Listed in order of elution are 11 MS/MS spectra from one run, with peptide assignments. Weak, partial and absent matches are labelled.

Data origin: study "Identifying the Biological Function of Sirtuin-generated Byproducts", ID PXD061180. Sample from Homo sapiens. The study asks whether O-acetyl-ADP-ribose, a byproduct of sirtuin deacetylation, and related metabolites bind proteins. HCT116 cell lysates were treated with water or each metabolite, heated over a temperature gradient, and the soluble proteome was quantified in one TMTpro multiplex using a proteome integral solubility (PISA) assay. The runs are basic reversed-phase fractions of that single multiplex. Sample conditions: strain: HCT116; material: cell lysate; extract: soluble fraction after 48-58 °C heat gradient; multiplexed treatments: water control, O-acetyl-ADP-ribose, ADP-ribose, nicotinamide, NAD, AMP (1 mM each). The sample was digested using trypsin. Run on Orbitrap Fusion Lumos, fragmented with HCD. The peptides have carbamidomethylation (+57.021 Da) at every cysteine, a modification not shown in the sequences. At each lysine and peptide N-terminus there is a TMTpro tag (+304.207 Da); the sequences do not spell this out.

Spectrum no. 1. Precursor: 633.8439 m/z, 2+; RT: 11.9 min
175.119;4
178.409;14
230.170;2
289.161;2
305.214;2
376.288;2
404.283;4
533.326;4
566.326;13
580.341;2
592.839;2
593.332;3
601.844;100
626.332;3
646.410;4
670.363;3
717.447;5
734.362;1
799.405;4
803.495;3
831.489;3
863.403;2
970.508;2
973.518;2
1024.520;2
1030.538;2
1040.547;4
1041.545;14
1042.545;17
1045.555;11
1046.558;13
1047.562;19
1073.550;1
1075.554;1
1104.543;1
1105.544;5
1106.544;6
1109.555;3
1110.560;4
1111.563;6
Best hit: VELANM(+15.99)NR - probable
Calculated mass: 1265.6723 Da | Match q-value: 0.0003 | Protein match: Ubiquitin-like modifier-activating enzyme 5 (UBA5, Q9GZZ9) | Position in protein: 108-115 | Order taken from the database: none
Peak labels:
175.119,y1
289.161,y2
305.214,whole tag
376.288,a1
404.283,b1
533.326,b2
601.844,parent-CH4SO²⁺
646.410,b3
670.363,y6-CH4SO
717.447,b4
734.362,y6
799.405,y7-CH4SO
803.495,a5
831.489,b5
863.403,y7

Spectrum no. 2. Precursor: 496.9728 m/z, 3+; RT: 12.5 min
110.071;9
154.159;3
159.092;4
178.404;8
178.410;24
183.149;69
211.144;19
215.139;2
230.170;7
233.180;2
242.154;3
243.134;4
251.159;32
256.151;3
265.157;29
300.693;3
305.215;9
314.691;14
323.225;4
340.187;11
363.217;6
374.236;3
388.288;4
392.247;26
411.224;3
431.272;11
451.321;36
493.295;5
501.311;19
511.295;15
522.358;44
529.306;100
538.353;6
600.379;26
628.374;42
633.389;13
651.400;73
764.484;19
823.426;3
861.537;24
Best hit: SHVPIEAK - secure
Calculated mass: 1487.8957 Da | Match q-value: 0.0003 | Protein match: Protein mono-ADP-ribosyltransferase PARP4 (PARP4, Q9UKK3) | Position in protein: 649-656 | Order taken from the database: none
Peak labels:
110.071,Imm-H
183.149,int. PI-CO
211.144,int. PI
215.139,int. IE-CO
243.134,int. IE
256.151,b2-H2O²⁺
265.157,b2²⁺
305.215,whole tag
314.691,b3²⁺
340.187,int. PIE
363.217,b4²⁺
374.236,y4-NH3²⁺
392.247,b1
411.224,int. PIEA
431.272,y5²⁺
451.321,y1
501.311,a2
511.295,b2-H2O
522.358,y2
529.306,b2
600.379,a3
628.374,b3
633.389,y3-H2O
651.400,y3
764.484,y4
861.537,y5

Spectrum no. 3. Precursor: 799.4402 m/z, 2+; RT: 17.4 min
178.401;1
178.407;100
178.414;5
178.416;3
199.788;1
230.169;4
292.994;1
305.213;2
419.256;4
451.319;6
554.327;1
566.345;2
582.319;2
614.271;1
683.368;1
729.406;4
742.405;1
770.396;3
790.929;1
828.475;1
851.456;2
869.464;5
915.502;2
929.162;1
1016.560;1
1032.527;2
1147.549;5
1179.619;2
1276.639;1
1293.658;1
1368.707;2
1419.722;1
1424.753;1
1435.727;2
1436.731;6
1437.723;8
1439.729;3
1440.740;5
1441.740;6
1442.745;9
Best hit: NYTSVYDK - secure
Calculated mass: 1596.8645 Da | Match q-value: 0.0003 | Protein match: Guanine deaminase (GDA, Q9Y2T3) | Position in protein: 260-267 | Order taken from the database: none
Peak labels:
305.213,whole tag
419.256,b1
451.319,y1
554.327,a2
566.345,y2
582.319,b2
683.368,b3
729.406,y3
742.405,a4
770.396,b4
790.929,parent-NH3²⁺
828.475,y4
851.456,b5-H2O
869.464,b5
915.502,y5
1016.560,y6
1032.527,b6
1147.549,b7
1179.619,y7

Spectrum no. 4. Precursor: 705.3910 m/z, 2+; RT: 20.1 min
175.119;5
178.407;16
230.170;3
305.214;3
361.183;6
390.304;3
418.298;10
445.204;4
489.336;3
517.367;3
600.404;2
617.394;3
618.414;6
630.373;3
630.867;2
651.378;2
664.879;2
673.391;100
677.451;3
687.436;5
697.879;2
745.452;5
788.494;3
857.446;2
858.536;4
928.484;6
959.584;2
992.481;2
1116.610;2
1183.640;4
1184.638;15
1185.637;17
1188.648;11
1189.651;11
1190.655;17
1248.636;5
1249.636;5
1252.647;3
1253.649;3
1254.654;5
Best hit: LAQQLTM(+15.99)ER - probable
Calculated mass: 1408.7669 Da | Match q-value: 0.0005 | Protein match: Protein NOXP20 (FAM114A1, Q8IWE2) | Position in protein: 277-285 | Order taken from the database: M7-E8
Peak labels:
175.119,y1
305.214,whole tag
390.304,a1
418.298,b1
489.336,b2
617.394,b3
673.391,parent-CH4SO²⁺
745.452,b4
857.446,y7-CH4SO
858.536,b5
928.484,y8-CH4SO
959.584,b6
992.481,y8

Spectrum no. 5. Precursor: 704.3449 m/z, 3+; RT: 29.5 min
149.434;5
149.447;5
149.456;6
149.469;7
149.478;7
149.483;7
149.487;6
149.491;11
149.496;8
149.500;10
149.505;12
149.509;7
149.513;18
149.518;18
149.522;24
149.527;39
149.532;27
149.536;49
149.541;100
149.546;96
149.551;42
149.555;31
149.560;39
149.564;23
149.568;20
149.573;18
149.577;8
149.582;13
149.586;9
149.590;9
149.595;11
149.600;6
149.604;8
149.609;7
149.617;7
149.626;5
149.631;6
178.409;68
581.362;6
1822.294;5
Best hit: YIM(+15.99)GSGESFM(+15.99)QLQQR - uncertain
Peak labels:
581.362,b2

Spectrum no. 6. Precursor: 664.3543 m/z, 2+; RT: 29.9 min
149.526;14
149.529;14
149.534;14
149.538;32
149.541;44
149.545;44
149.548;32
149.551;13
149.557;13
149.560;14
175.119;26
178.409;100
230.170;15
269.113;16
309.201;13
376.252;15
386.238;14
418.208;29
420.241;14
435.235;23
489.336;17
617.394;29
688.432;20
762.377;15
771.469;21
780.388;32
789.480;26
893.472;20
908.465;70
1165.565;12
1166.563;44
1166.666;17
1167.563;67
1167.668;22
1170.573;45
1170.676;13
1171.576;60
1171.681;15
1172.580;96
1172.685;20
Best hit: DCLSIPYR - secure
Calculated mass: 1326.6927 Da | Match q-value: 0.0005 | Protein match: DNA-dependent protein kinase catalytic subunit (PRKDC, P78527) | Position in protein: 2247-2254 | Order taken from the database: C2-S4, P6-Y7
Peak labels:
175.119,y1
418.208,y3-NH3
420.241,b1
435.235,y3
762.377,b4-H2O
780.388,b4
893.472,b5
908.465,y7

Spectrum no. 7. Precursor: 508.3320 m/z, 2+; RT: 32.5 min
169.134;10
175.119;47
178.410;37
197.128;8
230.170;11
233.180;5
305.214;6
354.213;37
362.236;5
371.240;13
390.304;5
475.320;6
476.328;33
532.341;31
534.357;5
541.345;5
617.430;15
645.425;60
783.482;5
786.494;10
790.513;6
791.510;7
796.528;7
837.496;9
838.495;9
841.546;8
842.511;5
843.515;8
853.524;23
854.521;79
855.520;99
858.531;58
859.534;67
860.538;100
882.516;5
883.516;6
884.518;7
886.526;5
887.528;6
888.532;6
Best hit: GLGLPVR - secure
Calculated mass: 1014.6511 Da | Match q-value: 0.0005 | Protein match: Reduced folate transporter (SLC19A1, P41440) | Position in protein: 423-429 | Order taken from the database: P5-V6
Peak labels:
175.119,y1
305.214,whole tag
354.213,y3-NH3
362.236,b1
371.240,y3
475.320,b2
532.341,b3
541.345,y5
617.430,a4
645.425,b4
841.546,b6

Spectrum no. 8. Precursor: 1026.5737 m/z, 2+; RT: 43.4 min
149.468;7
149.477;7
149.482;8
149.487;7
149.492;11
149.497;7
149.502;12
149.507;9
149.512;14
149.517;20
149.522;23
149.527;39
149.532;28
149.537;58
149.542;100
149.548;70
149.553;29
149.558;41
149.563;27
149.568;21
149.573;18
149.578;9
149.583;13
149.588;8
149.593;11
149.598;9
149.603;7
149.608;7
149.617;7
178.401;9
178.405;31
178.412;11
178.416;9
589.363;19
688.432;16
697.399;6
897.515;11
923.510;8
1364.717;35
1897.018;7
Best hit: GVQVPASPDTVPQPSLR - probable
Calculated mass: 2051.1336 Da | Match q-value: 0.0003 | Protein match: Protein Jade-3 (JADE3, Q92613) | Position in protein: 79-95 | Order taken from the database: G1-Q3, P5-D9, T10-V11, P12-R17
Peak labels:
589.363,b3
688.432,b4
697.399,y6
897.515,y8
1364.717,y13

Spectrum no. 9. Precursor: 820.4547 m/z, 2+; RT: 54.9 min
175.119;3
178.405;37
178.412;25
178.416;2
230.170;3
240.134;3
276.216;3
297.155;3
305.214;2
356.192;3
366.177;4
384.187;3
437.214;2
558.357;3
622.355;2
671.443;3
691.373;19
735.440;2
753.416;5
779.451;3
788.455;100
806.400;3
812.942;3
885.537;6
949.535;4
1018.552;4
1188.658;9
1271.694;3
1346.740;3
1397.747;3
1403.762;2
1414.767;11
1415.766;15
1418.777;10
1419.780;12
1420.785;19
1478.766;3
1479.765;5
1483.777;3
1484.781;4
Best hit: M(+15.99)GLLVDLTNTSR - probable
Calculated mass: 1638.8935 Da | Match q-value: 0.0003 | Protein match: mRNA-capping enzyme (RNGTT, O60942) | Position in protein: 61-72 | Order taken from the database: G2-L3, L7-S11
Peak labels:
175.119,y1
305.214,whole tag
558.357,b3-CH4SO
622.355,b3
671.443,b4-CH4SO
691.373,y6
735.440,b4
788.455,parent-CH4SO²⁺
806.400,y7
885.537,b6-CH4SO
949.535,b6
1018.552,y9
1188.658,y11

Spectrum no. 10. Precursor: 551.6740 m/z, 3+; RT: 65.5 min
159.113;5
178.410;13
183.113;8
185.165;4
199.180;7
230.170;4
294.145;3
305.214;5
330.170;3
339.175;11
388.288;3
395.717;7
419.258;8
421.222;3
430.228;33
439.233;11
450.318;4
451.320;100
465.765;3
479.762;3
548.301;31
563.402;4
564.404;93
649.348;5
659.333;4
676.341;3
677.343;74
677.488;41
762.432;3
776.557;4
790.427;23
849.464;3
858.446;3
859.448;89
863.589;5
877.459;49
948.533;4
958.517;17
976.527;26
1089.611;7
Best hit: NEELSVLLK - secure
Calculated mass: 1652.0006 Da | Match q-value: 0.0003 | Protein match: Protein CIP2A (CIP2A, Q8TCG1) | Position in protein: 686-694 | Order taken from the database: none
Peak labels:
305.214,whole tag
419.258,b1
451.320,y1
548.301,b2
564.404,y2
649.348,a3
659.333,b3-H2O
677.343,b3
677.488,y3
762.432,a4
776.557,y4
790.427,b4
849.464,a5
859.448,b5-H2O
863.589,y5
877.459,b5
948.533,a6
958.517,b6-H2O
976.527,b6
1089.611,b7

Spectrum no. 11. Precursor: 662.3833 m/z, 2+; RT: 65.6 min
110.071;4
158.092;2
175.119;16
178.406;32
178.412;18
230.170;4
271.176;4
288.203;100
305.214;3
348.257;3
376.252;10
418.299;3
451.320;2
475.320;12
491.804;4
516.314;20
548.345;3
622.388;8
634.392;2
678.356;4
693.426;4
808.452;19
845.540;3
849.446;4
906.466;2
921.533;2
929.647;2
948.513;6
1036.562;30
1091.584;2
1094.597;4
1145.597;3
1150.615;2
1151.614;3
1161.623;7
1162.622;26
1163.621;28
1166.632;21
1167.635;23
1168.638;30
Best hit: AVFADLDLR - secure
Calculated mass: 1322.7519 Da | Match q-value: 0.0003 | Protein match: Ribonuclease P protein subunit p30 (RPP30, P78346) | Position in protein: 2-10 | Order taken from the database: none
Peak labels:
158.092,y1-NH3
175.119,y1
271.176,y2-NH3
288.203,y2
305.214,whole tag
348.257,a1
376.252,b1
475.320,b2
516.314,y4
622.388,b3
693.426,b4
808.452,b5
849.446,y7
921.533,b6
948.513,y8
1036.562,b7